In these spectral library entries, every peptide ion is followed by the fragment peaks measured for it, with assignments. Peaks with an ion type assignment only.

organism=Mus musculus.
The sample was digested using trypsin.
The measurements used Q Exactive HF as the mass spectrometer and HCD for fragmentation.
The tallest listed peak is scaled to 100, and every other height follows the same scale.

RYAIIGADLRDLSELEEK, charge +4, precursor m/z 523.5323
102.056 / 7 immonium E
129.102 / 26 y1-H2O
130.086 / 16 y1-NH3
147.113 / 27 y1
258.146 / 14 y2-H2O
276.154 / 12 y2
363.212 / 8 a3
387.187 / 6 y3-H2O
391.208 / 33 b3
476.298 / 33 a4
486.276 / 5 b4-H2O
504.293 / 100 b4
518.285 / 7 y4
616.329 / 30 y10(2+)
617.372 / 8 b5
673.841 / 13 y11(2+)
709.364 / 7 y12(2+)
737.872 / 64 y13(2+)
794.412 / 10 y14(2+)
Estimated confidence: confident, 99%